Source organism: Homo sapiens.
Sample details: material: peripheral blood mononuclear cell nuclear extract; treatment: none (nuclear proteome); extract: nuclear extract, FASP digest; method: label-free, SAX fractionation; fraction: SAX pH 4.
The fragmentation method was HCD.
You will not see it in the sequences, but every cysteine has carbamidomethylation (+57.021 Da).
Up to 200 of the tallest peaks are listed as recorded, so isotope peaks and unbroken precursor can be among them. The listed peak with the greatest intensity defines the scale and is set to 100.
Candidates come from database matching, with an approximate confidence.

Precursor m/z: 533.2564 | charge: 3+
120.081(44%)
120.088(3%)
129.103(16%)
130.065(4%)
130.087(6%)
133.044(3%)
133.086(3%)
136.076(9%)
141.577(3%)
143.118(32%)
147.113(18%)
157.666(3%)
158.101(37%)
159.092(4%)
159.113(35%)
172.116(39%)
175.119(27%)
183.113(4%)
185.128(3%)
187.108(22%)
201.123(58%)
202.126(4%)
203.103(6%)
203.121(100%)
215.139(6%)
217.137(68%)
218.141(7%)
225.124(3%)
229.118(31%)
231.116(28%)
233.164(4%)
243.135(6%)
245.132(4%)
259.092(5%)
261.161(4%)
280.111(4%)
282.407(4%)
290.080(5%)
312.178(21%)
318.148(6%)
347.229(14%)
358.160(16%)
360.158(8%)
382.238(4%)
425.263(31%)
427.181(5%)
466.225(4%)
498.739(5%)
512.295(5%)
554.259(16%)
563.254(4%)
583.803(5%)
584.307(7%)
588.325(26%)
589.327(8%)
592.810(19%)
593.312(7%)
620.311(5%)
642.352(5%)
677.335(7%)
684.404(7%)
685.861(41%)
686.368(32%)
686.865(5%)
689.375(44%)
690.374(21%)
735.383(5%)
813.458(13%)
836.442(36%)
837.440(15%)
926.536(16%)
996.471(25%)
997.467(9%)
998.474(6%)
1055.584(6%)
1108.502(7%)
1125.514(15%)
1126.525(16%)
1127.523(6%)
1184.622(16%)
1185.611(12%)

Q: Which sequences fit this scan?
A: MLDIECFTYLHR
Chance of being right: 0.99

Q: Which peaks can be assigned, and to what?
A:
- 120.081: Imm-F
- 133.044: Imm-C(cam)
- 136.076: Imm-Y
- 175.119: y1
- 217.137: a2
- 218.141: a2 13C
- 245.132: b2
- 312.178: y2
- 358.160: DIE internal
- 360.158: b3
- 425.263: y3
- 498.739: y7^2
- 554.259: y8-H2O^2
- 588.325: y4
- 589.327: y4 13C
- 689.375: y5
- 690.374: y5 13C
- 836.442: y6
- 837.440: y6 13C
- 996.471: y7
- 997.467: y7 13C
- 998.474: y7 13C2
- 1125.514: y8
- 1126.525: y8 13C
- 1127.523: y8 13C2

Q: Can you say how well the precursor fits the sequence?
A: Error +2.8 ppm vs. calculated m/z 533.2549.

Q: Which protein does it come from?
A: RuvB-like 1 (RUVBL1, Q9Y265), residues 306 to 317.